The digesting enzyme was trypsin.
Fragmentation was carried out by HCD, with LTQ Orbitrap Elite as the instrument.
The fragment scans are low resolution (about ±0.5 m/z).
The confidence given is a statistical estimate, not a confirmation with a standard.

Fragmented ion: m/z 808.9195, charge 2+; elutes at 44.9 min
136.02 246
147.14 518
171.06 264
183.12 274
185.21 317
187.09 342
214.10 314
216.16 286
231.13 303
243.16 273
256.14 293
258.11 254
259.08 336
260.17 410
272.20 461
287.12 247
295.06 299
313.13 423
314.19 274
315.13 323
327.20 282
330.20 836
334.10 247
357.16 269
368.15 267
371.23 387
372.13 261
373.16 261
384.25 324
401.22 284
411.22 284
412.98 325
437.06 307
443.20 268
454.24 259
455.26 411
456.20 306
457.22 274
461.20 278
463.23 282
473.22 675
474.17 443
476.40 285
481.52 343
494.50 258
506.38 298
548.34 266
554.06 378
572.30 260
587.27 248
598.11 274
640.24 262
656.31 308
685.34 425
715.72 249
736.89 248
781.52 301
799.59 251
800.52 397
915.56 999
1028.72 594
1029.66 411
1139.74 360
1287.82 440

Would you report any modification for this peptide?
The answer is no.

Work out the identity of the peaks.
147.14 -> y1 +K | 260.17 -> y2 +L | 473.22 -> y4 +NV | 800.52 -> y7 +DVI | 915.56 -> y8 +D | 1028.72 -> y9 +I | 1287.82 -> y11 +MQ | 330.20 -> b3 +SNQ | 461.20 -> b4 +M | 243.16 -> y2-NH3 | 455.26 -> y4-H2O | 313.13 -> b3-NH3 | 443.20 -> b4-H2O | 572.30 -> b5-NH3 | 685.34 -> y6 or b6-NH3 | 1029.66 -> y9 isotope

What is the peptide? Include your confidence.
SNQMQIDDVINVLK (99%)

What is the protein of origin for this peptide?
Phospho-2-dehydro-3-deoxyheptonate aldolase (Ccel_2880, B8I874, Ruminiclostridium cellulolyticum), residues 9 to 22.